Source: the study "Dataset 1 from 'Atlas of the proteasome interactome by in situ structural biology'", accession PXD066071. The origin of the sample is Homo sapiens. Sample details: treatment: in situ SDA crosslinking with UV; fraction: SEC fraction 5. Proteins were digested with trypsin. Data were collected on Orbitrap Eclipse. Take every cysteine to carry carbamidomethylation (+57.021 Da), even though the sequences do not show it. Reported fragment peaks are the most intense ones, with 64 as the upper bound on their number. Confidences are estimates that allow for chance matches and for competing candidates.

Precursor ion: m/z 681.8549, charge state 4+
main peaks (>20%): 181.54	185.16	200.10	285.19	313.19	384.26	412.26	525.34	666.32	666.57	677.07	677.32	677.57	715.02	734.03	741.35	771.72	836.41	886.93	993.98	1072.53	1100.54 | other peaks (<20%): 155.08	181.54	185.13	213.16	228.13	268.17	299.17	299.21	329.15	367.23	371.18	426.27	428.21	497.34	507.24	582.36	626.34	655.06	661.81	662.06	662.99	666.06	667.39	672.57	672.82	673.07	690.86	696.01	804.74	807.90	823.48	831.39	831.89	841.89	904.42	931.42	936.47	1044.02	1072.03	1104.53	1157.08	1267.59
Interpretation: GAALVLGGVDVTGPHLYSIYPHGSTDK [confident, 99%]
Elemental formula: C123H190N32O38
Theoretical neutral mass: 2723.3919 Da
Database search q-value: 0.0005
Protein: Proteasome subunit beta type-7 (PSMB7, Q99436)
Organism: Homo sapiens
Precursor neutral mass: 2723.390 Da
Order not shown by the fragments: G1-A3, P14-L16, S18-I19, P21-H22, G23-K27
Labelled peaks:
734.03 → y21³⁺
771.72 → y22³⁺
993.98 → y18²⁺
1100.54 → y21²⁺
412.26 → b5
313.19 → b4
886.93 → y16²⁺
200.10 → b3
741.35 → y7
525.34 → b6
715.02 → y20³⁺
285.19 → a4
384.26 → a5
185.16 → int(LV-CO)
1072.53 → y20²⁺ isotope
836.41 → y15²⁺
804.74 → y23³⁺
936.47 → y17²⁺
213.16 → int(LV)
904.42 → y8
329.15 → int(GGVD)
1072.03 → y20²⁺
696.01 → y19³⁺
497.34 → a6
371.18 → y7²⁺
662.99 → y18³⁺
1267.59 → y11
582.36 → b7
155.08 → int(GP)
507.24 → y5
1104.53 → y10
228.13 → int(LGG)
807.90 → y14²⁺
1157.08 → y22²⁺
185.13 → int(AL)